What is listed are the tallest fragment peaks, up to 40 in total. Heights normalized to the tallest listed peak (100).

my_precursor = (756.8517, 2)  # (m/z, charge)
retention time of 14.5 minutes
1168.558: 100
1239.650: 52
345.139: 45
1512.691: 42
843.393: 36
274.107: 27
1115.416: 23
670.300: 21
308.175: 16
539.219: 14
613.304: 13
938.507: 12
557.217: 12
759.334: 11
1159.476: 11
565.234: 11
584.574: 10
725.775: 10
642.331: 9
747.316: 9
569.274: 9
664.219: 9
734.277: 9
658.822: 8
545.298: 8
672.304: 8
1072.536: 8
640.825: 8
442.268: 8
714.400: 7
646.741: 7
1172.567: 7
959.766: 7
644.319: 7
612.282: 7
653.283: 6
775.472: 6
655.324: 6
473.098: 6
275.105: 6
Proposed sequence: (cam)-TDAPDLPEENQAR - 30% / TD(cam)APDLPEENQAR - 5% / another sequence or form - 65%
Too few site-determining ions to place the modification firmly.
Fragment matches, taking the likeliest candidate:
- 274.107: b2
- 345.139: b3
- 557.217: b5
- 670.300: b6
- 843.393: y7
- 1168.558: y10
- 1512.691: precursor

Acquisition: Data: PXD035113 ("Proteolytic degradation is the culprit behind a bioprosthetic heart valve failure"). organism=Homo sapiens. Cleavage enzyme: trypsin. The peptides were measured on maXis.